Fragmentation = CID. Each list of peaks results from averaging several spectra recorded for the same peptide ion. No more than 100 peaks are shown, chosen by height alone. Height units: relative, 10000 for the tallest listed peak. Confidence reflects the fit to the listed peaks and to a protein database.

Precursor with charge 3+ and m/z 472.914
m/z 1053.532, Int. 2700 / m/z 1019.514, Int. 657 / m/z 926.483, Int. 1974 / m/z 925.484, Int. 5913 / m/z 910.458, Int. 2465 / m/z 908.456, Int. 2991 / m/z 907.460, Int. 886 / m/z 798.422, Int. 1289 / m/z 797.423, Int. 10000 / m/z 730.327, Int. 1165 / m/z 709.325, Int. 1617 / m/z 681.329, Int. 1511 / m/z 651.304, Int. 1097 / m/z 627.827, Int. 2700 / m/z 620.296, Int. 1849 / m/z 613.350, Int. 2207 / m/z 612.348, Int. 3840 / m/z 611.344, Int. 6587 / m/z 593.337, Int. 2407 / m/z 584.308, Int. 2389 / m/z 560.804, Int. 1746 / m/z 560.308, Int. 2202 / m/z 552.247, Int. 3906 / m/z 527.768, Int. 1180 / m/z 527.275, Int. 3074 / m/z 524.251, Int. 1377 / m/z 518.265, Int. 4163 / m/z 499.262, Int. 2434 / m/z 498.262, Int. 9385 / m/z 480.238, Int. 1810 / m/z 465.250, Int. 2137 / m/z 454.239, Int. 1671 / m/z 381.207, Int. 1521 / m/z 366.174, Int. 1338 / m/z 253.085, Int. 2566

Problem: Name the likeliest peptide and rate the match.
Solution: YSLQQWIDHVK
How sure: 0.99

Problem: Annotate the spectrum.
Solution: y4 (498.262), y5 (611.344), y6 (797.423), y7 (925.484), y8 (1053.532), y8^2 (527.275), b5 (620.296), y5-H2O (593.337), y7-H2O (907.460), y7-NH3 (908.456), y7-H2O^2 (454.239), y8-H2O^2 (518.265), int IDH (366.174), int WIDH (552.247), y4+i (499.262), y8^2+i (527.768), y5+i (612.348), y5+2i (613.350), y6+i (798.422), y7+i (926.483)

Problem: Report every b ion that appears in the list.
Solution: b5.